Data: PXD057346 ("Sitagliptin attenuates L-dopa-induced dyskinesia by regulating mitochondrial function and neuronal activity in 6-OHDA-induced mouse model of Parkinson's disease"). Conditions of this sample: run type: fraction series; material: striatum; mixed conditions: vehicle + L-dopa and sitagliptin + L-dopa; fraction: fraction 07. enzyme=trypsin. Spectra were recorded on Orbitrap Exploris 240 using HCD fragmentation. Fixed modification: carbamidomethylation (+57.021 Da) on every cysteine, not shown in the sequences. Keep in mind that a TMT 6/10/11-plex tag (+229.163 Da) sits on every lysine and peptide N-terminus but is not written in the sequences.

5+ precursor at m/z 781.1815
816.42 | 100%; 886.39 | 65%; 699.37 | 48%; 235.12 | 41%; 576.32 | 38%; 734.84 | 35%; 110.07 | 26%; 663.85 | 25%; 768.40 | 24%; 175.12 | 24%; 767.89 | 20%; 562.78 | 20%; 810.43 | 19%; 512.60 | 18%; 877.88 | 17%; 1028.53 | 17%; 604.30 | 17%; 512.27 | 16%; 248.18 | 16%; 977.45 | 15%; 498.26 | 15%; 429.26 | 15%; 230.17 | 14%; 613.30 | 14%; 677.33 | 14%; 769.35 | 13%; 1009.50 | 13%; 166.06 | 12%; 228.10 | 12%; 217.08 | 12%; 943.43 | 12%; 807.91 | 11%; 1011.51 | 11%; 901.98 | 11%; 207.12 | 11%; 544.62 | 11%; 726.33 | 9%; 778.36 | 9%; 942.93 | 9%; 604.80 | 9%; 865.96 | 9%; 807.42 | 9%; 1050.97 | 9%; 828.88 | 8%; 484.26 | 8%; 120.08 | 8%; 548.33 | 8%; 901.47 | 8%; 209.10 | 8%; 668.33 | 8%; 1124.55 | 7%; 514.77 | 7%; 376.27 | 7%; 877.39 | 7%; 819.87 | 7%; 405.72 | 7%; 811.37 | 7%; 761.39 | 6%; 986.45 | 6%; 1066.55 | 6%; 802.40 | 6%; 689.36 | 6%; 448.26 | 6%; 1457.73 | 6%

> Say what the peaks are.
[(175.12, "y1 +R"), (689.36, "y6"), (1028.53, "y9 +PEL"), (514.77, "y9^2+"), (663.85, "y12^2+ +GLQ"), (699.37, "y13^2+ +A"), (767.89, "y14^2+ +H"), (512.27, "y14^3+"), (816.42, "y15^2+ +P"), (544.62, "y15^3+"), (865.96, "y16^2+ +V"), (901.47, "y17^2+ +A"), (1009.50, "y19^2+ +SE"), (429.26, "b2 +AQ"), (576.32, "b3 +F"), (810.43, "b5 +PH"), (405.72, "b5^2+"), (498.26, "b7^2+ +GQ"), (1124.55, "b8 +E"), (562.78, "b8^2+"), (613.30, "b9^2+ +T"), (677.33, "b10^2+ +Q"), (734.84, "b11^2+ +D"), (778.36, "b12^2+ +S"), (828.88, "b13^2+ +T"), (886.39, "b14^2+ +D"), (942.93, "b15^2+ +L"), (986.45, "b16^2+ +S"), (1050.97, "b17^2+ +E"), (1011.51, "y9-NH3"), (807.42, "y15-H2O^2+"), (807.91, "y15-NH3^2+"), (668.33, "b10-H2O^2+"), (726.33, "b11-NH3^2+"), (769.35, "b12-H2O^2+"), (819.87, "b13-H2O^2+"), (877.39, "b14-H2O^2+"), (877.88, "b14-NH3^2+"), (977.45, "b16-H2O^2+"), (548.33, "a3"), (207.12, "internal-PH-CO"), (209.10, "internal-HA"), (217.08, "internal-TD"), (235.12, "internal-PH"), (110.07, "immonium H"), (120.08, "immonium F"), (230.17, "intact tag"), (512.60, "y14^3+ iso1"), (768.40, "y14^2+ iso1"), (901.98, "y17^2+ iso1"), (943.43, "b15^2+ iso1")]

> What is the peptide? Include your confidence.
AQFPHGQETQDSTDLSEAVPHAGLQPELSAEARR
Certainty: very strong, 99%
Lower-ranked matches: none

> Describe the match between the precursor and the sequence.
Calculated m/z: 781.1911; error: -12.4 ppm.